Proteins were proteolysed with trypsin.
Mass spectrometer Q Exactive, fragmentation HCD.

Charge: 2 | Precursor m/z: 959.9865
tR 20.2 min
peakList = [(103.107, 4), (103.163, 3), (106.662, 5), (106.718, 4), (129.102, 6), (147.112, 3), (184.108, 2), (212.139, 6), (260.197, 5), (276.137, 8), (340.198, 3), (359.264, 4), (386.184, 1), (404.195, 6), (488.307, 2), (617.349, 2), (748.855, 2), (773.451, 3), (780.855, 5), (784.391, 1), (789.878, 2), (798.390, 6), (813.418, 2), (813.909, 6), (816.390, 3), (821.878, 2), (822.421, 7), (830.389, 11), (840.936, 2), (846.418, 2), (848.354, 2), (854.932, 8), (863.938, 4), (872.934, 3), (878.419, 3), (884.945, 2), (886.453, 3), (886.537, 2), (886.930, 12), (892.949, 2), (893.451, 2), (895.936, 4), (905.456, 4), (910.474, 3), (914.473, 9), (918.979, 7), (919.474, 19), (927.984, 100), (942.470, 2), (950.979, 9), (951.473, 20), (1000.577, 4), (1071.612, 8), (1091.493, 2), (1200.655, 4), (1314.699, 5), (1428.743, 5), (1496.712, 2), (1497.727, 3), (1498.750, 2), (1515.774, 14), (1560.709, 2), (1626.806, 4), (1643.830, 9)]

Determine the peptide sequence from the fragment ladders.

The neutral mass of the precursor (m/z 959.9865, 2+) is 1917.958 Da.

y series, read from the C-terminus, beginning at water plus a proton (19.018):
y1 147.112: +128.094 = K
y2 260.197: +113.085 = L/I
y3 359.264: +99.067 = V
y4 488.307: +129.043 = E
y5 617.349: +129.042 = E
y6 773.451: +156.102 = R
y7 886.537: +113.086 = L/I
y8 1000.577: +114.040 = N
y9 1071.612: +71.035 = A
y10 1200.655: +129.043 = E
y11 1314.699: +114.044 = N
y12 1428.743: +114.044 = N
y13 1515.774: +87.031 = S
y14 1643.830: +128.056 = Q
Subtract the last y ion from the whole peptide (MH+): 275.14 = possibly F + Q, or K + M(+15.99) (order not shown)

b-ion ladder, read starting at the N-terminus, from a single proton (1.007):
b2 276.137: +275.130 = possibly F + Q, or K + M(+15.99) (order not shown)
b3 404.195: +128.058 = Q
b(n) 848.354: +444.159 = a gap, not read here
b(n) 1560.709: +712.355 = a gap, not read here
Gap between the last b ion and the whole peptide (MH+, less water): 340.25 = a gap, not read here

What the steps support is <275.130>QSNNEANLREEVLK; they leave the rest open. I and L are not distinguished.

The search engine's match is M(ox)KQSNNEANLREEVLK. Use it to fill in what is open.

M(ox)K accounts for the 275.130 gap (calc. 275.130).
Calculated mass 1917.958 Da; observed 1917.958 Da.

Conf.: 99%
Peaks accounted for:
y1 147.112
y2 260.197
y3 359.264
y4 488.307
y5 617.349
y6 773.451
y7 886.537
y8 1000.577
y9 1071.612
y10 1200.655
y11 1314.699
y12 1428.743
y13 1515.774
y14 1643.830
y14++ 822.421
b2 276.137
b3 404.195
b7 848.354
b13 1560.709
b13++ 780.855
b14++ 830.389
b15++ 886.930
y1-H2O 129.102
y13-NH3 1498.750
y14-NH3 1626.806
y14-H2O++ 813.418
y14-NH3++ 813.909
b2-CH4SO 212.139
b3-CH4SO 340.198
b3-H2O 386.184
b13-CH4SO 1496.712
b14-NH3++ 821.878
b15-NH3++ 878.419
p-CH4SO++ 927.984
p-H2O++ 950.979
p-NH3++ 951.473
b13-CH4SO 13C 1497.727